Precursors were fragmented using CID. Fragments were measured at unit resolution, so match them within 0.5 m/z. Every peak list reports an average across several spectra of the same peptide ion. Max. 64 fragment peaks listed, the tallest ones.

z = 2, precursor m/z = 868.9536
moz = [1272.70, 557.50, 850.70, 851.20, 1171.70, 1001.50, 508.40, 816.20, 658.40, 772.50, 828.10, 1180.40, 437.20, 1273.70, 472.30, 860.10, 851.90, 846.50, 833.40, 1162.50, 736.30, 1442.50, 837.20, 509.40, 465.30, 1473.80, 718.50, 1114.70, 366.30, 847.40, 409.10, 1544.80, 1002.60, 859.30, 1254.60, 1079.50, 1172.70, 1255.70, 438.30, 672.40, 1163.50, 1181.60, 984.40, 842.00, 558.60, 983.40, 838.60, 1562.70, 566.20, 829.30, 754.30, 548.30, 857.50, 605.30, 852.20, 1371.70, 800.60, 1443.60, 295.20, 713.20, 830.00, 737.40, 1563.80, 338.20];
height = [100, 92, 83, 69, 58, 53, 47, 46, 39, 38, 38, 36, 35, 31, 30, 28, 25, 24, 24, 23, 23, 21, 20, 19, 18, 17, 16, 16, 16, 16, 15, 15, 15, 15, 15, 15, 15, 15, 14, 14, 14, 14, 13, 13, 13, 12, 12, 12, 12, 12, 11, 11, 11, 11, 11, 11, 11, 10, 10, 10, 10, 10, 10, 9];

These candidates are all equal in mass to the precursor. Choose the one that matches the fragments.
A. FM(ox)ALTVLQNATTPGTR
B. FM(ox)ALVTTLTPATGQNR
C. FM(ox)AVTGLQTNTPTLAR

C
The counts of b and y ions that match are 6 for A, 6 for B and 18 for C.

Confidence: 99%
Explained peaks: 295.20 is b2 | 338.20 is a3 | 366.30 is b3 | 437.20 is y8++ or a4 | 465.30 is b4 | 548.30 is b5-H2O | 557.50 is y5 | 558.60 is y5 isotope | 566.20 is b5 | 605.30 is b6-H2O | 658.40 is y6 | 718.50 is b7-H2O | 736.30 is b7 | 737.40 is b7 isotope | 772.50 is y7 | 846.50 is b8-H2O | 860.10 is precursor-H2O++ | 1001.50 is y9 | 1002.60 is y9 isotope | 1079.50 is b10 | 1114.70 is y10 | 1162.50 is b11-H2O | 1171.70 is y11 | 1172.70 is y11 isotope | 1180.40 is b11 | 1181.60 is b11 isotope | 1254.60 is y12-H2O | 1255.70 is y12-H2O isotope | 1272.70 is y12 | 1273.70 is y12 isotope | 1371.70 is y13 | 1473.80 is b14-H2O | 1544.80 is b15-H2O | 1562.70 is b15 | 1563.80 is b15 isotope